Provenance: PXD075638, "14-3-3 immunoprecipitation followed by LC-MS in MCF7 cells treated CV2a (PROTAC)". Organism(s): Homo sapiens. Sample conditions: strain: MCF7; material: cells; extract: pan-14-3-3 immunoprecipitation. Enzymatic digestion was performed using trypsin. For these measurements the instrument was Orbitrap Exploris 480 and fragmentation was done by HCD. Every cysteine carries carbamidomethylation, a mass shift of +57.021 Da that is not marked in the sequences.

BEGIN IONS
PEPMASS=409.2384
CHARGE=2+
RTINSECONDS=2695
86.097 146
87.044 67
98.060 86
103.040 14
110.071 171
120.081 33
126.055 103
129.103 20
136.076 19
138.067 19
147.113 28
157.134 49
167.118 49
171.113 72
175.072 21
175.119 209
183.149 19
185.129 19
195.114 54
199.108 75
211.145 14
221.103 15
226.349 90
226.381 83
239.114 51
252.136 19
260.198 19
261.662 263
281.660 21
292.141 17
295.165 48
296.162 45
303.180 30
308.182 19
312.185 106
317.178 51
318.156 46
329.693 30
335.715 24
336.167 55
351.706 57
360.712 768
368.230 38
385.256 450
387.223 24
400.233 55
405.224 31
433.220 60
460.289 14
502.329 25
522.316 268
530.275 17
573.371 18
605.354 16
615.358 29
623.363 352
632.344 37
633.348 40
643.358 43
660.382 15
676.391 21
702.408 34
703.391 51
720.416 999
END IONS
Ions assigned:
y1 +R: 175.119
y3 +PI: 385.256
y4 +H: 522.316
y4 2+: 261.662
y5 +T: 623.363
y5 2+: 312.185
y6 +P: 720.416
y6 2+: 360.712
b2 +PP: 195.114
b3 +T: 296.162
b4 +H: 433.220
b5 +P: 530.275
b6 +I: 643.358
y3-NH3: 368.230
y5-H2O: 605.354
y5-H2O 2+: 303.180
y6-H2O: 702.408
y6-NH3: 703.391
y6-H2O 2+: 351.706
a2: 167.118
a4: 405.224
p-H2O 2+: 400.233
internal PT-CO: 171.113
internal PI-CO: 183.149
internal PT: 199.108
internal PI: 211.145
internal TH-H2O: 221.103
internal TH: 239.114
internal PTH-H2O: 318.156
internal PTH: 336.167
imm. L/I: 86.097
imm. H: 110.071
Candidate: PPTHPIR, 0.99
Mods: none | Formula: C37H60N12O9 | Bond coverage: 6 of 6 | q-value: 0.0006 | Protein: 14-3-3 protein epsilon (YWHAE, P62258) | Protein's organism: Homo sapiens | Specificity: one end was not made by the enzyme | Order taken from the database: none